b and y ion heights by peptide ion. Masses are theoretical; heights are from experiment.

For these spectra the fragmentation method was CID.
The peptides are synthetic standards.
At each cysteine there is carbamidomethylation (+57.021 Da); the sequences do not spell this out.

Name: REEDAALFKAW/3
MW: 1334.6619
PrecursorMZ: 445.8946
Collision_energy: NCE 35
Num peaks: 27
202.618 1 y_3++
205.097 3 y_1
208.100 1 b_3++
276.134 7 y_2
276.152 7 y_4++
286.151 1 b_2
301.132 4 b_5++
332.694 55 y_5++
336.651 31 b_6++
368.213 14 y_6++
393.193 65 b_7++
404.229 10 y_3
415.194 1 b_3
461.245 1 y_8++
466.727 8 b_8++
530.221 4 b_4
551.298 100 y_4
566.293 10 b_10++
590.288 1 y_10++
601.258 26 b_5
664.382 33 y_5
672.295 61 b_6
735.419 4 y_6
785.379 5 b_7
806.456 1 y_7
932.447 1 b_8
1060.542 1 b_9

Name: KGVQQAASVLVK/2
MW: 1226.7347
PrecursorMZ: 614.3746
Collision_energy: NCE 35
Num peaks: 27
186.124 2 b_2
246.181 22 y_2
285.192 8 b_3
342.195 1 b_7++
344.224 1 y_7++
359.265 15 y_3
385.711 5 b_8++
408.253 1 y_8++
413.251 5 b_4
458.334 10 y_4
472.282 8 y_9++
491.788 10 b_10++
521.816 1 y_10++
541.309 9 b_5
541.322 9 b_11++
545.366 15 y_5
550.327 5 y_11++
683.383 10 b_7
687.440 24 y_7
770.416 11 b_8
815.499 31 y_8
869.484 61 b_9
943.557 31 y_9
982.568 100 b_10
1042.625 3 y_10
1081.636 66 b_11
1099.647 50 y_11

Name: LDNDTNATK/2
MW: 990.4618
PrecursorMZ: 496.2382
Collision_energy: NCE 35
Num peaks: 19
147.113 4 y_1
217.124 7 y_4++
229.118 35 b_2
248.160 12 y_2
267.648 3 y_5++
319.198 18 y_3
325.161 4 y_6++
343.161 8 b_3
382.183 55 y_7++
433.241 22 y_4
458.188 15 b_4
534.288 23 y_5
559.236 16 b_5
649.315 31 y_6
673.279 1 b_6
744.316 9 b_7
763.358 100 y_7
845.364 7 b_8
878.385 18 y_8

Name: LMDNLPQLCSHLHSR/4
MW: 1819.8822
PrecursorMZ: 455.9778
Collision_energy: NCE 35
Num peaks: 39
171.436 1 y_4+++
175.119 1 y_1
200.109 1 y_3++
217.122 7 y_5+++
245.132 5 b_2
246.133 1 y_6+++
256.651 1 y_4++
262.151 1 y_2
299.477 1 y_7+++
325.180 2 y_5++
337.171 3 y_8+++
360.159 2 b_3
368.696 4 y_6++
379.858 1 y_9+++
399.210 3 y_3
412.208 100 y_10+++
448.711 19 y_7++
449.903 16 y_11+++
474.202 18 b_4
487.918 1 y_12+++
505.253 38 y_8++
512.294 1 y_4
520.587 6 b_13+++
526.260 39 y_13+++
549.597 1 b_14+++
569.283 33 y_9++
587.286 19 b_5
617.809 68 y_10++
649.353 1 y_5
655.305 3 b_11++
674.351 1 y_11++
684.339 2 b_6
711.847 1 b_12++
731.373 1 y_12++
736.385 1 y_6
780.377 1 b_13++
788.886 1 y_13++
812.397 3 b_7
925.481 1 b_8